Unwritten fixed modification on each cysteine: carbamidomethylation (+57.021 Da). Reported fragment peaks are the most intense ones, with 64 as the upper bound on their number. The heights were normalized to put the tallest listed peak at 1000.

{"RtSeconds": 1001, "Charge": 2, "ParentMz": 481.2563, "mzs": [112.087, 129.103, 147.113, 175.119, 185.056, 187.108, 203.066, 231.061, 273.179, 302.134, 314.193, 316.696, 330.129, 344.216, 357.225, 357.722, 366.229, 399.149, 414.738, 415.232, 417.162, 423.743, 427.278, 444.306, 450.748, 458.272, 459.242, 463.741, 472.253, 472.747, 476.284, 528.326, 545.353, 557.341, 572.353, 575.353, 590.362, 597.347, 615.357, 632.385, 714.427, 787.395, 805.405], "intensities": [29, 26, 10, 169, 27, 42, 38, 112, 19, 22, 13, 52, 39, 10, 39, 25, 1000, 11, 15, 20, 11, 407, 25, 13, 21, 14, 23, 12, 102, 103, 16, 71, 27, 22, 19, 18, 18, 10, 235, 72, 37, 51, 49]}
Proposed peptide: DDVSTLRR, probability 99%
Formula: C38H68N14O15 | Calculated monoisotopic mass: 960.4989 Da | Precursor mass error: -0.8 ppm | Matched intensity: 90% | Residues the ladder does not order: L6-R7
What each peak is:
175.12 → y1
444.31 → y3
545.35 → y4
273.18 → y4 2+
632.39 → y5
316.70 → y5 2+
366.23 → y6 2+
423.74 → y7 2+
231.06 → b2
330.13 → b3
417.16 → b4
787.40 → b7
314.19 → y2-NH3
427.28 → y3-NH3
528.33 → y4-NH3
615.36 → y5-NH3
714.43 → y6-NH3
357.23 → y6-H2O 2+
414.74 → y7-H2O 2+
415.23 → y7-NH3 2+
399.15 → b4-H2O
203.07 → a2
302.13 → a3
472.25 → precursor-H2O 2+
472.75 → precursor-NH3 2+
187.11 → VS internal
458.27 → STLR internal
112.09 → R-NH3 immonium

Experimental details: Conditions of this sample: run type: standard. Note that fragmentation was by HCD. No biological sample was used; the peptides were synthesised.